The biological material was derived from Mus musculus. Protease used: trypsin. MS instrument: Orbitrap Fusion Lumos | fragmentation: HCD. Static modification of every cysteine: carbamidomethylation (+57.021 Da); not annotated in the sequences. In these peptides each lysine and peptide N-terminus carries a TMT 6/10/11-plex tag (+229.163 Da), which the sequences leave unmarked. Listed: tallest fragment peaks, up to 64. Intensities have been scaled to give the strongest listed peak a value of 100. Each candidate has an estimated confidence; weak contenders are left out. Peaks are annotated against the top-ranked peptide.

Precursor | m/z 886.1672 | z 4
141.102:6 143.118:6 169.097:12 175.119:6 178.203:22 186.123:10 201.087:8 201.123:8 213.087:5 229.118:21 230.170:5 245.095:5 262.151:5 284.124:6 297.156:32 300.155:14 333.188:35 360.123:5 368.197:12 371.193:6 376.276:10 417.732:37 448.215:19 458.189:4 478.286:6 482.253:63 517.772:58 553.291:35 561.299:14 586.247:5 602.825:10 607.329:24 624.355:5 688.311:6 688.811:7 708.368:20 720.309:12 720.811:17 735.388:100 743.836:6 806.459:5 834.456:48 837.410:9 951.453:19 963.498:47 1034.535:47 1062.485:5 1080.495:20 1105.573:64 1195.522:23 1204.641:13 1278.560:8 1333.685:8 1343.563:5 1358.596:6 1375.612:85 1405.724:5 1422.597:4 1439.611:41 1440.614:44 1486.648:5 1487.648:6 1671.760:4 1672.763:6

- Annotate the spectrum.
  y1 +R 175.119
y2 +S 262.151
y3 +A 333.188
y4 +D 448.215
y5 +I 561.299
y6 +F 708.368
y7 +E 837.410
y8 +N 951.453
y9 +E 1080.495
y10 +D 1195.522
y12 +PM[Oxidation] 1439.611
y12²⁺ 720.309
b2 +FT 478.286
b3 +E 607.329
b4 +Q 735.388
b5 +V 834.456
b6 +E 963.498
b7 +A 1034.535
b8 +A 1105.573
b9 +V 1204.641
b10 +E 1333.685
y9-H2O 1062.485
y11-CH4SO 1278.560
y12-CH4SO 1375.612
y12-CH4SO²⁺ 688.311
y15-CH4SO 1671.760
a5 806.459
internal-PA-CO 141.102
internal-PA 169.097
internal-EA 201.087
internal-LS 201.123
internal-DP 213.087
internal-VE 229.118
internal-PM[Oxidation] 245.095
internal-DPA 284.124
internal-PAQ 297.156
internal-VEA 300.155
internal-PM[Oxidation]D 360.123
internal-VEAA 371.193
tag ion 230.170
y12-CH4SO²⁺ isotope 688.811
y12²⁺ isotope 720.811
y12 isotope 1440.614
y15-CH4SO isotope 1672.763

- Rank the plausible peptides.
  FTEQVEAAVEALSSDPAQPM[Oxidation]DENEFIDASR
Reliability: very high